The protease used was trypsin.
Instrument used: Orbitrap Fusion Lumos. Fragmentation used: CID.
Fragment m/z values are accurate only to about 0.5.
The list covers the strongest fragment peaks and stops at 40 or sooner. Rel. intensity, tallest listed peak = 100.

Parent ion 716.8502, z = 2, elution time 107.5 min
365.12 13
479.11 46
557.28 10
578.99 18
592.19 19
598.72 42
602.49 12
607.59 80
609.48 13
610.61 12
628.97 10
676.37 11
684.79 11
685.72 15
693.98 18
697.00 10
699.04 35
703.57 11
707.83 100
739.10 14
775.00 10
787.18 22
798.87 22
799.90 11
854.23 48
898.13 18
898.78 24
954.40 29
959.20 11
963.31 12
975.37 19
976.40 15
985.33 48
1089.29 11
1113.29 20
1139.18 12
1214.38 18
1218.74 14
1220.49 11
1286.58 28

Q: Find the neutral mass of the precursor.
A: Result 1431.686 Da; calc: (m/z − 1.00728) × 2.

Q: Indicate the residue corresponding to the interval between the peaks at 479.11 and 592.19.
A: With a residue mass of 113.08, leucine or isoleucine (L/I) matches the gap of 113.08.

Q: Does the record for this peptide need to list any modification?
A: No modifications to list.

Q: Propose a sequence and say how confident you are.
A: AFTQMDFLNAFK [high]

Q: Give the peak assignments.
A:
| m/z | ion |
|---|---|
| 365.12 | y(3) +AFK |
| 479.11 | y(4) +N |
| 592.19 | y(5) +L |
| 739.10 | y(6) +F |
| 854.23 | y(7) +D |
| 985.33 | y(8) +M |
| 1113.29 | y(9) +Q |
| 557.28 | y(9) 2+ |
| 1214.38 | y(10) +T |
| 607.59 | y(10) 2+ |
| 578.99 | b(5) |
| 693.98 | b(6) +D |
| 954.40 | b(8) +FL |
| 1139.18 | b(10) +NA |
| 1286.58 | b(11) +F |
| 598.72 | y(10)-H2O 2+ |
| 707.83 | parent-H2O 2+ |

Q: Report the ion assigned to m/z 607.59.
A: The signal at m/z 607.59 corresponds to y(10) 2+, namely the last 10 residues (TQMDFLNAFK), charge 2+.

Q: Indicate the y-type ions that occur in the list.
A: y3, y4, y5, y6, y7, y8, y9 and y10.